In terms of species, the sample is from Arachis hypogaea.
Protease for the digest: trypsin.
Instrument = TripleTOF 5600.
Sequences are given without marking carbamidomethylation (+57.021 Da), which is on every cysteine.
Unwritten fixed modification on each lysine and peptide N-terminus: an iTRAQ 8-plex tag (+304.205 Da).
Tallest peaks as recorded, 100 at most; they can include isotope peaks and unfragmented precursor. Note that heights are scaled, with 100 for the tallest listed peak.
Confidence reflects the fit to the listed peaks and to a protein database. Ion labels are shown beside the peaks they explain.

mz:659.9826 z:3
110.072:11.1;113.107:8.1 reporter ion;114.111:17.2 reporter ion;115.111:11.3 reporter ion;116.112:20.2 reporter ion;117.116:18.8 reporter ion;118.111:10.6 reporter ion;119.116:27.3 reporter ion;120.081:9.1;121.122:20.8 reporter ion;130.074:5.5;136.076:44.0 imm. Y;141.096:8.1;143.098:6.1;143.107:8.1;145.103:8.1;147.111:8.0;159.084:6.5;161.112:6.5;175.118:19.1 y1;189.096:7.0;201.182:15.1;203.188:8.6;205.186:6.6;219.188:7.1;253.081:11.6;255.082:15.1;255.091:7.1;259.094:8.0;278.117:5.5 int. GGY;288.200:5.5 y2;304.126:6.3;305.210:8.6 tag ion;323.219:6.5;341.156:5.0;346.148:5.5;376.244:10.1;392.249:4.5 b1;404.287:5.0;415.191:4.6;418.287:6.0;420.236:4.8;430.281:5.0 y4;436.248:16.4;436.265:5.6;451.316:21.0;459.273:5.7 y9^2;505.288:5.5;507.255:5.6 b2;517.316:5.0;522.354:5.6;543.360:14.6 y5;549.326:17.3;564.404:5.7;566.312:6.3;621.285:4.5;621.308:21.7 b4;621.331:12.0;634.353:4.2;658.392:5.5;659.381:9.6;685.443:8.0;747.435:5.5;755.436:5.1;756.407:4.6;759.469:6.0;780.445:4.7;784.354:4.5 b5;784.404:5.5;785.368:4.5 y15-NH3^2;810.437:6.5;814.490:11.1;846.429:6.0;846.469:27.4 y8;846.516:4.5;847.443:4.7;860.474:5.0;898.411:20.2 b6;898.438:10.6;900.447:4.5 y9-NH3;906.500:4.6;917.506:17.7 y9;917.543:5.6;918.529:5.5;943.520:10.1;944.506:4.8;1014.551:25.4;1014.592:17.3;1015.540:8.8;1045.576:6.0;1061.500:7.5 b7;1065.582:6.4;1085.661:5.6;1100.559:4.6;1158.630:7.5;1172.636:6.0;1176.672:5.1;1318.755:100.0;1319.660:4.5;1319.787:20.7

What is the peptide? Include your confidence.
SDGGYNYASTDLAALR
Estimated confidence: 0.99

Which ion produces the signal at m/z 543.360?
The annotation at m/z 543.360 is y5, which stands for the last 5 residues (LAALR), charge 1+.

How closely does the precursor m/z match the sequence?
The theoretical value, m/z 659.9988, yields a relative error of -24.6 ppm.

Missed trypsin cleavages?
The peptide contains none.

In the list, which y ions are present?
y1, y2, y4, y5, y8 and y9.